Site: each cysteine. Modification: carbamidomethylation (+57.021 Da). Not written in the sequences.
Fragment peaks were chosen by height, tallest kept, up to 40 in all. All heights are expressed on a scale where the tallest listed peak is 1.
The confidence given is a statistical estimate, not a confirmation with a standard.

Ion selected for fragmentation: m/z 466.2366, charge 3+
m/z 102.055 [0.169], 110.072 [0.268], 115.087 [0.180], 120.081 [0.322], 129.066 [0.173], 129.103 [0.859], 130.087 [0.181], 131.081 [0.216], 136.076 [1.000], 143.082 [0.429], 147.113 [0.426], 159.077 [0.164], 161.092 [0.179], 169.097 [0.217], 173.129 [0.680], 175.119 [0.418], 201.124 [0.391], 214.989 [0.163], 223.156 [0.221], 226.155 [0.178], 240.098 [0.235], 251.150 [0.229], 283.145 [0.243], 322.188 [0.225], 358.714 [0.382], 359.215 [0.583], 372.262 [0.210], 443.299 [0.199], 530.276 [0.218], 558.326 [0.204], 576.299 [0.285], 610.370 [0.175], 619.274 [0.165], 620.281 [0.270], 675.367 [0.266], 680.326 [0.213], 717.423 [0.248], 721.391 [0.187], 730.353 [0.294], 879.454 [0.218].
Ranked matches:
#1 ETVTSGTYDAPKK - 0.99
Modified residues: none; Elemental formula: C60H97N15O23; Theoretical neutral mass: 1395.6882 Da; Precursor error: -0.1 ppm; Explained intensity: 31%; Cleavages seen: 6 of 12; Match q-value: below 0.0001
Matched peaks: immonium Y 136.076 | y1-H2O 129.103 | y1 147.113 | y8 879.454 | y3 372.262 | y5 558.326 | y4 443.299 | y6 721.391 | y1-NH3 130.087 | a1 102.055

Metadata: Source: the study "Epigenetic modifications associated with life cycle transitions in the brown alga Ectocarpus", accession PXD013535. Sampled organism(s): Ectocarpus siliculosus. Sample conditions: strain: Ec32; material: histones from isolated nuclei; extract: acid-extracted histones, SDS-PAGE gel band, protease digest. The protease here was trypsin. Instrument and fragmentation method: Q Exactive HF-X, HCD.